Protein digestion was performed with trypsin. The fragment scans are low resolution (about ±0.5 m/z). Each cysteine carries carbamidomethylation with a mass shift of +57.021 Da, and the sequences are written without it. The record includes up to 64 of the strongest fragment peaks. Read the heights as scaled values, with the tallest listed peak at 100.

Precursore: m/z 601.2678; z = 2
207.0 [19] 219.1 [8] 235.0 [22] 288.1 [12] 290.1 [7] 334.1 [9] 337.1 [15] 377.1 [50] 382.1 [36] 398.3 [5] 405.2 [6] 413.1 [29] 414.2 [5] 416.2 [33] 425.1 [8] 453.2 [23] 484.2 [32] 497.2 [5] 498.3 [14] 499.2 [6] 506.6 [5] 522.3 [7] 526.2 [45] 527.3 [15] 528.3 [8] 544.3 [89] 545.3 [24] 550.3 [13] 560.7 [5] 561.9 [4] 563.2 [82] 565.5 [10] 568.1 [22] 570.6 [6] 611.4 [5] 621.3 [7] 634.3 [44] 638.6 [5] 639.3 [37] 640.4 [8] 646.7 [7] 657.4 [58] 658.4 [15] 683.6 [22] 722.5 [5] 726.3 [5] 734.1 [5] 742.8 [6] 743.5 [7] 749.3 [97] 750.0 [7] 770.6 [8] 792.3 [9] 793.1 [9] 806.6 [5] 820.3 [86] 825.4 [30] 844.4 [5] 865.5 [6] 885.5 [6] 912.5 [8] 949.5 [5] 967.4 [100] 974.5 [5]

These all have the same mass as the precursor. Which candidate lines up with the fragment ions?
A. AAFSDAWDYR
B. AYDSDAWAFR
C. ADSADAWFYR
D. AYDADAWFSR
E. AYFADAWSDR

E fits best.

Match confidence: 99%
Peak identities:
  967.4 y8
  749.3 y6
  820.3 y7
  563.2 y4
  377.1 y3
  634.3 y5
  639.3 b6
  382.1 b3
  484.2 y8++
  825.4 b7
  453.2 b4
  235.0 b2
  568.1 b5
  207.0 a2
  550.3 b5-H2O
  640.4 b6 isotope
  425.1 a4
  912.5 b8
  621.3 b6-H2O
  290.1 y2
  949.5 y8-H2O